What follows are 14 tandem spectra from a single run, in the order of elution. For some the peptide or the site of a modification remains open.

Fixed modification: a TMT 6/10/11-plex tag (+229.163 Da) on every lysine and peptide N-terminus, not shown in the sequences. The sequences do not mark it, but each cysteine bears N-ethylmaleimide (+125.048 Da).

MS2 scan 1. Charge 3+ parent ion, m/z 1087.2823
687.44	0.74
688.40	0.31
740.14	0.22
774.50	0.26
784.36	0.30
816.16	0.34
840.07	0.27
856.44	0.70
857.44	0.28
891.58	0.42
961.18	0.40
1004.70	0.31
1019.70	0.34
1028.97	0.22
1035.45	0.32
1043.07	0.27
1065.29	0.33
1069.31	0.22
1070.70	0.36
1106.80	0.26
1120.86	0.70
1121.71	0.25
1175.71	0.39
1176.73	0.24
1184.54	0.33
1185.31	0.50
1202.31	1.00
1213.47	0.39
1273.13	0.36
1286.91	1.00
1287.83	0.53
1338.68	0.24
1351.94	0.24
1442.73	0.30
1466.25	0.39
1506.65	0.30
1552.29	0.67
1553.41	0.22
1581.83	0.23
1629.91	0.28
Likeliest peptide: VGAVNADKHQSLGGQYGVQGFPTIK picked at isotope +1 (60%); or VGAVNADKHQSLGGQ(+0.98)YGVQGFPTIK (10%); or VGAVN(+0.98)ADKHQSLGGQYGVQGFPTIK (10%)
What each peak is under the best match: 687.44 is y4+, 688.40 is y4+ isotope, 740.14 is b10++, 774.50 is b11-H2O++, 840.07 is b12++, 856.44 is b7+, 857.44 is b7+ isotope, 891.58 is y6+, 961.18 is b15++, 1019.70 is y7+, 1043.07 is b16++, 1120.86 is b18++, 1175.71 is y9+, 1176.73 is y9+ isotope, 1184.54 is b19++, 1202.31 is y18++, 1213.47 is b20++, 1286.91 is b21++, 1338.68 is y10+, 1442.73 is b24++, 1466.25 is y24++

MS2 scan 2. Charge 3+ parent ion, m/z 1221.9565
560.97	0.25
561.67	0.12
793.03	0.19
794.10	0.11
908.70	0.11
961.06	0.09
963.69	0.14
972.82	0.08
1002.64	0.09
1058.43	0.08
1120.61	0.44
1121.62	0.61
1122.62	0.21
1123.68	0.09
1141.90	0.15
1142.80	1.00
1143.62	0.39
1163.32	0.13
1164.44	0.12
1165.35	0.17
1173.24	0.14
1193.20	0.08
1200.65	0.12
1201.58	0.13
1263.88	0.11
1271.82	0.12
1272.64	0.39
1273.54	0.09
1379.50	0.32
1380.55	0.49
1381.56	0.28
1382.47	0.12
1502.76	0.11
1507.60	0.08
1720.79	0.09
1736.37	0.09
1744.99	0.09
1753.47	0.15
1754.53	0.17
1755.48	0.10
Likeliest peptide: TETVCTFQDGALVQHQQWDGKESTITR picked at isotope +2 (40%); or TETVCTFQDGALVQHQQ(+0.98)WDGKESTITR picked at isotope +1 (10%); or TETVCTFQDGALVQHQ(+0.98)QWDGKESTITR picked at isotope +1 (5%)
Deamidation and a 13C precursor both add about 1 Da.
What each peak is under the best match: 1058.43 is b23+++, 1120.61 is y8+, 1141.90 is y18++, 1163.32 is b26+++, 1263.88 is y20++, 1271.82 is b19++, 1379.50 is b9+, 1507.60 is b11+

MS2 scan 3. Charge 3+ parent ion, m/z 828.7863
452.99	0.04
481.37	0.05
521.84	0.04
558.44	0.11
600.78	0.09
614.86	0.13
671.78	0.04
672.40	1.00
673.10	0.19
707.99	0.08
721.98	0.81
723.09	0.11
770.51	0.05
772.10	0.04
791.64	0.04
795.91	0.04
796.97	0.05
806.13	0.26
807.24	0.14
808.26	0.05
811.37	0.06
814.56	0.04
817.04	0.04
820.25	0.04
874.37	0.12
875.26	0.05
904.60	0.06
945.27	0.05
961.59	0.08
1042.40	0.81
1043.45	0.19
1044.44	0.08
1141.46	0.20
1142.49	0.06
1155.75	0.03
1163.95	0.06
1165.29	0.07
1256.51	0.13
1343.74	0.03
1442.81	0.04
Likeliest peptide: KGFIGPGIDVPAPD(-18.01)MSTGER (35%); or KGFIGPGIDVPAPDMSTGE(-18.01)R (20%); or KGFIGPGIDVPAPDMS(-18.01)TGER (15%); or KGFIGPGIDVPAPDMST(-18.01)GER (15%)
Localization is not certain.
What each peak is under the best match: 452.99 is b4++, 481.37 is b5++, 521.84 is y10++, 558.44 is b7++, 614.86 is b8++, 672.40 is b9++, 721.98 is b10++, 770.51 is b11++, 796.97 is b12-H2O++, 806.13 is b12++, 874.37 is y8+, 875.26 is y8+ isotope, 904.60 is b4+, 945.27 is y9+, 961.59 is b5+, 1042.40 is y10+, 1043.45 is y10+ isotope, 1141.46 is y11+, 1142.49 is y11+ isotope, 1155.75 is b19++, 1256.51 is y12+, 1343.74 is b9+, 1442.81 is b10+

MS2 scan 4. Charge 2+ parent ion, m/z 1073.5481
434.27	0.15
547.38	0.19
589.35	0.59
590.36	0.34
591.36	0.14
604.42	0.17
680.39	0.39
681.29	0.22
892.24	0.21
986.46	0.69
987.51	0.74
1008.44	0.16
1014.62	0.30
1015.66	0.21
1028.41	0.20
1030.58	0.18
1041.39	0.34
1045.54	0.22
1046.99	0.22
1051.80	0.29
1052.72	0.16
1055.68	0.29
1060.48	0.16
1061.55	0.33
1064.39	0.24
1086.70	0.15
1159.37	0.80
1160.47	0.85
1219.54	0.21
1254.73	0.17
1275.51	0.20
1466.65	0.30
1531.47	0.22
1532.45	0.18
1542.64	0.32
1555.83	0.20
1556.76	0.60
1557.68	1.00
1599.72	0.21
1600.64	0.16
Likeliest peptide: unidentified

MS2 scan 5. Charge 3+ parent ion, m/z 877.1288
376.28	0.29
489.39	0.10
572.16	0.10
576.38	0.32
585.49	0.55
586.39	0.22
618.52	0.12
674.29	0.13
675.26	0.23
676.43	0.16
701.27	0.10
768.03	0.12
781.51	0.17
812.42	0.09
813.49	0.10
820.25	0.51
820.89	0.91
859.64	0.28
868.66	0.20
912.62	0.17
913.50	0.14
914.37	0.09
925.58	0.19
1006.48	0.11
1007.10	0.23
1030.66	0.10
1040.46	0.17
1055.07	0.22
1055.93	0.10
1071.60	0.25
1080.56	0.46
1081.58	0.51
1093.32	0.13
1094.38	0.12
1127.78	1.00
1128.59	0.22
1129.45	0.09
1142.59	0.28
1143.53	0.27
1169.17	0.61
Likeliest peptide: ATAIQVTDISGGCGAM(+15.99)YEIK picked at isotope +2 (90%)
What each peak is: 376.28 is y1+, 489.39 is y2+, 618.52 is y3+, 781.51 is y4+, 813.49 is b6+, 1142.59 is b9+

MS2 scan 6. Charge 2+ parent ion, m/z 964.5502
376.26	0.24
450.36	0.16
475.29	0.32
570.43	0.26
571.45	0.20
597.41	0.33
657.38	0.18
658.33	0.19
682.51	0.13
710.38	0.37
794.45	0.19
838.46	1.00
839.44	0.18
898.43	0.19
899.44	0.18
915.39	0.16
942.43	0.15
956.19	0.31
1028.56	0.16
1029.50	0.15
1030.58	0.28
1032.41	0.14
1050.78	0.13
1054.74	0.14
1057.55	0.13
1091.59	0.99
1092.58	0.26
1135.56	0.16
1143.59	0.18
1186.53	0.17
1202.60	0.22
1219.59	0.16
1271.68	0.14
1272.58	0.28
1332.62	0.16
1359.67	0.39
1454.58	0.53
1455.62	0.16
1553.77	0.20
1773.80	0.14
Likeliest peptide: QICVVMLESPPK picked at isotope +1 (90%); or Q(+0.98)ICVVMLESPPK (5%)
Deamidation and a 13C precursor both add about 1 Da.
What each peak is under the best match: 376.26 is y1+, 450.36 is y6++, 570.43 is y3+, 657.38 is y4+, 1028.56 is b6+, 1030.58 is y7+, 1454.58 is b10+, 1455.62 is b10+ isotope

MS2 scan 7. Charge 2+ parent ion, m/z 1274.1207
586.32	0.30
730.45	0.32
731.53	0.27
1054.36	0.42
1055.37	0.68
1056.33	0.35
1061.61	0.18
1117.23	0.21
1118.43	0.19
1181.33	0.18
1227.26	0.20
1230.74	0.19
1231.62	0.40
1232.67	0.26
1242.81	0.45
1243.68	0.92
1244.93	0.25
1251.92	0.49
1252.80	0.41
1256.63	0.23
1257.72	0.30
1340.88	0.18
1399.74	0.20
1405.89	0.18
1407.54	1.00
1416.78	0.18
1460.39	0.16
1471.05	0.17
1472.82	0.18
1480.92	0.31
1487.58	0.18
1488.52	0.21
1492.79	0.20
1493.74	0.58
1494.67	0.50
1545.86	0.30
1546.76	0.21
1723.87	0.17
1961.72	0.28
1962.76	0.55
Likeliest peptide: IGGEPYTLGLFDTAGQ(+0.98)EDYDR (25%)
What each peak is: 586.32 is b4+, 1055.37 is y9+, 1056.33 is y9+ isotope, 1117.23 is b9+, 1230.74 is b10+, 1487.58 is y13+, 1492.79 is b12+, 1961.72 is y17+

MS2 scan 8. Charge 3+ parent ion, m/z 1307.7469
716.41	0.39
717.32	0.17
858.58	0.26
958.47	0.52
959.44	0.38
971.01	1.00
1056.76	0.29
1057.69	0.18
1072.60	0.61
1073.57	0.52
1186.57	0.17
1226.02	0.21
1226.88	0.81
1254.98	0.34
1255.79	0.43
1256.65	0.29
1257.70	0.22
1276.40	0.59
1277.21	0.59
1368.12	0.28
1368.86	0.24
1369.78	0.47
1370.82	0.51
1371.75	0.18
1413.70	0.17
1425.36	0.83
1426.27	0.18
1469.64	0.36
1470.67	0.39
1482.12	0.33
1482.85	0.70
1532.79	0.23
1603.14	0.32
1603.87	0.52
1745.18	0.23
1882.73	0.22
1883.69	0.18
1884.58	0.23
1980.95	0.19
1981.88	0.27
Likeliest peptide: VKGDVDLALPNVEGDLKGPEIDIEGPEGK picked at isotope +1 (35%); or VKGDVDLALPN(+0.98)VEGDLKGPEIDIEGPEGK (25%)
Deamidation and a 13C precursor both add about 1 Da.
What each peak is under the best match: 716.41 is y5+, 717.32 is y5+ isotope, 858.58 is b4+, 958.47 is y7+, 959.44 is y7+ isotope, 971.01 is y14++, 1056.76 is y16++, 1072.60 is b6+, 1186.57 is y9+, 1226.02 is b17++, 1254.98 is b18++, 1276.40 is y20++, 1368.12 is y22++ or b20++, 1369.78 is b9+, 1469.64 is y12+, 1470.67 is y12+ isotope, 1482.12 is b22++ or y24++, 1603.14 is b24++, 1980.95 is b15+, 1981.88 is b15+ isotope

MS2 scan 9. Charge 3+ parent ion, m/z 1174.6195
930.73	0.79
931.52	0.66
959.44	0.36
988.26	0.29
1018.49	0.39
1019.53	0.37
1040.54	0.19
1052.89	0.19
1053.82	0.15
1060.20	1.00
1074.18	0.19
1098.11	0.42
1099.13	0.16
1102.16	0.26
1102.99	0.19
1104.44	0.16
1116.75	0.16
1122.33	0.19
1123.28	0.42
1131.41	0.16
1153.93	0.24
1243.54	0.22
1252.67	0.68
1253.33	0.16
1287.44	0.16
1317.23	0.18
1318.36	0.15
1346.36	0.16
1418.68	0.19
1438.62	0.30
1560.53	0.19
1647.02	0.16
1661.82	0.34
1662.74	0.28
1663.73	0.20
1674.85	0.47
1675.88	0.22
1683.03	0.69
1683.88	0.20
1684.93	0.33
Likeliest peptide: DKEQ(+0.98)ELSEEDKQLQDELEMLVER (35%); or DKEQELSEEDKQ(+0.98)LQDELEMLVER (25%); or DKEQELSEEDKQLQ(+0.98)DELEMLVER (25%); or DKEQELSEEDKQLQDELEMLVER picked at isotope +1 (5%)
What each peak is under the best match: 930.73 is y13++, 959.44 is b18+++, 988.26 is y14++, 1018.49 is y8+, 1052.89 is y15++, 1060.20 is y22+++, 1122.33 is b13-H2O++, 1131.41 is b13++, 1243.54 is y10-H2O+ or b15-H2O++, 1252.67 is b15++, 1317.23 is b16++, 1346.36 is y20++, 1418.68 is b8+, 1438.62 is b18++, 1560.53 is b20++, 1674.85 is b22++

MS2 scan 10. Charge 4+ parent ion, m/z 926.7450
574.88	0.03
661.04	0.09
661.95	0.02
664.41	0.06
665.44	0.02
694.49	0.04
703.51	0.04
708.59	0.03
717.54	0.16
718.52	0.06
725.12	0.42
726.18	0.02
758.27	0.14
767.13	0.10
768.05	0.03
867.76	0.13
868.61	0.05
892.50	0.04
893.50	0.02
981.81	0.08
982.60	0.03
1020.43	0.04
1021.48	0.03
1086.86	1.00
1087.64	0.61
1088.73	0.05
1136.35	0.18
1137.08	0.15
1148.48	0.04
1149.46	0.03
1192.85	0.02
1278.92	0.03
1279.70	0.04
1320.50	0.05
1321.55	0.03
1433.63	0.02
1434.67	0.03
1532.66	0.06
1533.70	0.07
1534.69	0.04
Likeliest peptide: YASICQQN(+0.98)GIVPIVEPEILPDGDHDLKR (80%)
What each peak is: 661.04 is b9++, 664.41 is b4+, 665.44 is b4+ isotope, 717.54 is b10++, 725.12 is y17+++, 767.13 is b11++, 867.76 is y13++, 892.50 is b5+, 893.50 is b5+ isotope, 981.81 is y15++, 1020.43 is b6+, 1021.48 is b6+ isotope, 1086.86 is y17++, 1136.35 is y18++, 1148.48 is b7+, 1149.46 is b7+ isotope, 1192.85 is y19++, 1278.92 is y21++, 1320.50 is b9+, 1321.55 is b9+ isotope, 1433.63 is b10+, 1532.66 is b11+, 1533.70 is b11+ isotope

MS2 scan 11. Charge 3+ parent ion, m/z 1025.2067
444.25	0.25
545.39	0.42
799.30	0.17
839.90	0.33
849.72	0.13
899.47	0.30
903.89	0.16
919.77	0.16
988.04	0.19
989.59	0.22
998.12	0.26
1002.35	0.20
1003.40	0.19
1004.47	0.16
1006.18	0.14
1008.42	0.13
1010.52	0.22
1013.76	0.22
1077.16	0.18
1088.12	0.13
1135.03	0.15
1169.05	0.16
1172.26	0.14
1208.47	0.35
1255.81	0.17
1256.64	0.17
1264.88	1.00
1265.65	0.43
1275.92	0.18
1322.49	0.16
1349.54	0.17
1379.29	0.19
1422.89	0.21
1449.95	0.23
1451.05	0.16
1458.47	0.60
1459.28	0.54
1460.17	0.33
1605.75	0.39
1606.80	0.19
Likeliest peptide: SLDLFNCEVTNLNAYRENVFK picked at isotope +1 (55%); or SLDLFNCEVTNLN(+0.98)AYRENVFK (15%); or SLDLFNCEVTNLNAYREN(+0.98)VFK (15%); or SLDLFNCEVTN(+0.98)LNAYRENVFK (10%)
Deamidation and a 13C precursor both add about 1 Da.
What each peak is under the best match: 545.39 is b3+, 799.30 is y11++, 849.72 is y12++, 899.47 is y13++, 919.77 is y20+++ or b6+, 1135.03 is y16++, 1169.05 is b17++, 1208.47 is y17++, 1255.81 is y8+, 1264.88 is y18++, 1275.92 is b19++, 1322.49 is y19++, 1349.54 is b20++

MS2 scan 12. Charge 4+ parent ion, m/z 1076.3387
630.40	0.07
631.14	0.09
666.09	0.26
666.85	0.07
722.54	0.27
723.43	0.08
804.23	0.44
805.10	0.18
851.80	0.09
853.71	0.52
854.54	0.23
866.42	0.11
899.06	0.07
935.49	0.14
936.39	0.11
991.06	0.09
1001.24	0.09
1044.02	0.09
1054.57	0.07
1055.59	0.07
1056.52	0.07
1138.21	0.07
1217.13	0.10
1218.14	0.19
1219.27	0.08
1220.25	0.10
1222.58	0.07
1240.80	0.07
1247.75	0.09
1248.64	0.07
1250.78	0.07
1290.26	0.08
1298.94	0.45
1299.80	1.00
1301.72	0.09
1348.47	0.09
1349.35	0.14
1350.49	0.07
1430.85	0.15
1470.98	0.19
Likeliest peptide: KGSITSVQAIYVPADDLTDPAPATTFAHLDATTVLSR picked at isotope +1 (35%)
What each peak is: 630.40 is b8++, 666.09 is b9++ or y12++, 722.54 is b10++, 804.23 is b11++, 853.71 is b12++, 866.42 is y25+++, 935.49 is y18++, 1217.13 is b19++, 1220.25 is y35+++, 1298.94 is y25++, 1348.47 is y26++

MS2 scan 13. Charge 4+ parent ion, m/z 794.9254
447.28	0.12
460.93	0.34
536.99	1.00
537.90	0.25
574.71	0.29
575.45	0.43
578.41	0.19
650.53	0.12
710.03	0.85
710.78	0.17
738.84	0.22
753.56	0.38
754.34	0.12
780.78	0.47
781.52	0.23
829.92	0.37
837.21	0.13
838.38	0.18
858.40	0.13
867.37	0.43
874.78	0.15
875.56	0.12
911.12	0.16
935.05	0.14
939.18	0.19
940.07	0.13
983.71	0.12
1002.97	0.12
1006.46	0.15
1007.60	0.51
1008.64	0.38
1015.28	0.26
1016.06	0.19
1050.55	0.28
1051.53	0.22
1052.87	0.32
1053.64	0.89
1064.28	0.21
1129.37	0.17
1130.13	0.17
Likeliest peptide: AFKDIDIEDLEELDPDFIMAK + a sodium ion in place of a proton (+21.982 Da) (site open) (40%)
What each peak is: 447.28 is y2+, 460.93 is b4++, 536.99 is y7++, 578.41 is y3+, 753.56 is b9++, 838.38 is y5+, 874.78 is b11++, 939.18 is b12++, 1015.28 is y15++, 1052.87 is b14++, 1129.37 is y17++

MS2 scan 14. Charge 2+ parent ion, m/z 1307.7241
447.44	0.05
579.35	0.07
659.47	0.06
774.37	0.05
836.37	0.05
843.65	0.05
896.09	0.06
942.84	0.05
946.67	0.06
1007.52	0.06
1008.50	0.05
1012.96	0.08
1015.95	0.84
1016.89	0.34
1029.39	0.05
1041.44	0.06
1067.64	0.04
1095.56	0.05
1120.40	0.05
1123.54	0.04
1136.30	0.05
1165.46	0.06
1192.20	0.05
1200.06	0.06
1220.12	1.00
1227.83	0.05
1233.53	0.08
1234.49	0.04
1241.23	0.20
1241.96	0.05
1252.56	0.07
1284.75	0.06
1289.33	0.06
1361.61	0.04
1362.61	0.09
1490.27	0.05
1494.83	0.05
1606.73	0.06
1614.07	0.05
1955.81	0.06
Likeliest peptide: SFDELGEIIQSVYEDLVAK picked at isotope +1 (80%)
What each peak is: 447.44 is y2+, 579.35 is b3+, 659.47 is y4+, 774.37 is y5+, 1007.52 is b7+, 1120.40 is b8+, 1165.46 is y8+, 1233.53 is b9+, 1252.56 is y9+, 1361.61 is b10+, 1362.61 is y10-H2O+, 1606.73 is y12+

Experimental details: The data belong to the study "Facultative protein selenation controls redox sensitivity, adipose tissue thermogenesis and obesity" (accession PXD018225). organism=Mus musculus. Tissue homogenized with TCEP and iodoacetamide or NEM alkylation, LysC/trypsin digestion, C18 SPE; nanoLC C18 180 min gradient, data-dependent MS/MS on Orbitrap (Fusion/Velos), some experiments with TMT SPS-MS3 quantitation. The peptides come from proteins digested with trypsin. Which instrument and fragmentation? LTQ Orbitrap Velos and CID. Low-resolution MS/MS; allow 0.5 m/z on fragment masses.